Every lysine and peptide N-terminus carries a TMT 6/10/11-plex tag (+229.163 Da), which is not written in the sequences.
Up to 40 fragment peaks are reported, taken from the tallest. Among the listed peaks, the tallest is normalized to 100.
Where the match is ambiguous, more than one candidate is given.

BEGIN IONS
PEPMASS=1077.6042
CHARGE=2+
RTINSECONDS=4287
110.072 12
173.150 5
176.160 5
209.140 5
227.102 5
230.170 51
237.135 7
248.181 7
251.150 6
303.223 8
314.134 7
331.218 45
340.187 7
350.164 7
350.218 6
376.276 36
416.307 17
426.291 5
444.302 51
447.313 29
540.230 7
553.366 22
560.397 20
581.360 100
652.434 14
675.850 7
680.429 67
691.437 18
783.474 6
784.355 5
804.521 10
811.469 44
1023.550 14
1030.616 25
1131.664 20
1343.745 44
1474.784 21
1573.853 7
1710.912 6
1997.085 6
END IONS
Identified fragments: 110.072 is H immonium | 209.140 is internal-HV-CO | 227.102 is internal-PE | 230.170 is cleaved tag | 237.135 is internal-HV | 251.150 is internal-IH | 303.223 is a1+ | 314.134 is internal-PDT | 331.218 is b1+ | 340.187 is internal-PEI | 350.218 is internal-IHV | 376.276 is y1+ | 416.307 is a2+ | 426.291 is b2-H2O+ | 444.302 is b2+ | 447.313 is y2+ | 540.230 is internal-PDTPE | 553.366 is a3+ | 560.397 is y3+ | 581.360 is b3+ | 652.434 is a4+ | 675.850 is b10++ | 680.429 is b4+ | 691.437 is y4+ | 783.474 is a5+ | 804.521 is y5+ | 811.469 is b5+ | 1023.550 is b7+ | 1030.616 is y7+ | 1131.664 is y8+ | 1343.745 is y10+ | 1474.784 is y11+ | 1573.853 is y12+ | 1710.912 is y13+
Best candidate: TIHVMPDTPEIMLAK
Conf.: very strong, 99%
Modifications: only the fixed ones
Elemental formula: C91[13C]8H166N20[15N]2O26S2
Calculated mass: 2153.1994 Da
Precursor error: -2.6 ppm
Matched intensity: 96%
Backbone bonds with an ion: 12 of 14
Order not fixed by the main ion series: P6-D7, P9-E10

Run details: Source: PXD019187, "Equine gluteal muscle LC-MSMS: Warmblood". Sample species: Equus caballus. Snap-frozen gluteal muscle in RIPA buffer; FASP trypsin digest; C18 desalting; TMT10 labelling, pooled; OFFGEL fractionation into 12 fractions; EASY-nLC 1200 C18 nano-LC; Q Exactive HF-X, top 20 HCD. Sample details: strain: Warmblood; material: gluteus medius muscle; mixed groups: myofibrillar myopathy and control horses in one TMT10 set; extract: RIPA buffer protein extract, tryptic peptides. The enzyme used for digestion was trypsin.